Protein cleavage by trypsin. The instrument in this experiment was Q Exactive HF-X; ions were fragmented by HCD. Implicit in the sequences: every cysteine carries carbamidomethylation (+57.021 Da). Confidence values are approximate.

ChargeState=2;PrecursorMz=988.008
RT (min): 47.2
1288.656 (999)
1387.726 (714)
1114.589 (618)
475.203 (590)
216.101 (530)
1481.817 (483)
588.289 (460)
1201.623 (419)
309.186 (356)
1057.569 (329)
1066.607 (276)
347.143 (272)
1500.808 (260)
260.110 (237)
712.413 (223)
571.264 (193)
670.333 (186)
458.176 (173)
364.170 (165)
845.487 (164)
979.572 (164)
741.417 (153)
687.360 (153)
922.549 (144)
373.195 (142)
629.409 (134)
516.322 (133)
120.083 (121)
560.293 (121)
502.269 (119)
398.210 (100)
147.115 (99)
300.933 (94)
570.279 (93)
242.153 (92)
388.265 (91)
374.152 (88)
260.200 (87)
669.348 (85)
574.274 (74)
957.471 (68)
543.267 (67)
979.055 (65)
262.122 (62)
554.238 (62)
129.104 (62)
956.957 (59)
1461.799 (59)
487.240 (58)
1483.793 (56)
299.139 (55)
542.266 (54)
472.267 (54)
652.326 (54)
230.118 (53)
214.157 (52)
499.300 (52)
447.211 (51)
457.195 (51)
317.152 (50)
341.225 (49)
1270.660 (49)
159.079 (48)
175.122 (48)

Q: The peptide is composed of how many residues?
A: 18 residues long.

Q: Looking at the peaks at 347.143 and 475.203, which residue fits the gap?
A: Peak-to-peak difference 128.060; matches glutamine (Q), residue mass 128.059.

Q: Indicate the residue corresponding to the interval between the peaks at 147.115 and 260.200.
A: The gap comes to 113.085. The residue that fits is leucine or isoleucine (L/I), residue mass 113.084.

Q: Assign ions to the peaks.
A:
mz,ion
129.104,y(1)-H2O
147.115,y(1)
214.157,int. QI-CO
216.101,b(2)
242.153,int. QI
260.110,int. MQ
260.200,y(2)
341.225,int. QIV
347.143,b(3)
373.195,int. MQI
374.152,int. NMQ
388.265,y(3)
447.211,a(4)
457.195,b(4)-H2O
458.176,b(4)-NH3
472.267,int. MQIV
475.203,b(4)
487.240,int. NMQI
499.300,y(4)-NH3
516.322,y(4)
560.293,a(5)
570.279,b(5)-H2O
571.264,b(5)-NH3
588.289,b(5)
629.409,y(5)
669.348,b(6)-H2O
670.333,b(6)-NH3
687.360,b(6)
741.417,y(6)-NH3
845.487,y(7)
1057.569,y(9)
1114.589,y(10)
1201.623,y(11)
1288.656,y(12)
1387.726,y(13)
1483.793,y(14)-NH3
1500.808,y(14)

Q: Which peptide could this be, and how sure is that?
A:
  TNMQIVSSGPDSELQQIK	99%

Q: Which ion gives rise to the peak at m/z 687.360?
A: The m/z 687.360 peak is b(6), meaning the first 6 residues (TNMQIV), charge 1+.

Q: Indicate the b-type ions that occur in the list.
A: b2, b3, b4, b5 and b6.

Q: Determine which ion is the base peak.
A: Peak m/z 1288.656 -> y(12): the last 12 residues (SSGPDSELQQIK), charge 1+.